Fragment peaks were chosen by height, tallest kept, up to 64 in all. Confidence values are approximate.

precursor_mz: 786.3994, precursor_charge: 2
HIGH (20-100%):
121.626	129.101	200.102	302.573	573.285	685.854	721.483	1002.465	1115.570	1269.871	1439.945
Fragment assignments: y5 = 573.29, y9 = 1002.47, y10 = 1115.57, b2 = 200.10, y1-H2O = 129.10
Best candidate: AQEKISENVPEEAK
Reliability: 0.90
Other candidates: -
PTMs: none; Formula: C66H110N18O26; Monoisotopic mass: 1570.7839 Da; Error: +0.2 ppm; Share of listed intensity explained: 57%; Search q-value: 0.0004; Protein's organism: Aspergillus brasiliensis; Observed mass: 1570.784 Da

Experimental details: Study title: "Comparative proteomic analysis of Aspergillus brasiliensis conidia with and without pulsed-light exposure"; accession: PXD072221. In terms of species, the sample is from Aspergillus brasiliensis CBS 101740. Experimental condition: strain: CBS 101740; material: conidia; treatment: pulsed light; dose: 1.24 J/cm2. The digest was prepared with trypsin. Recorded on Q Exactive HF.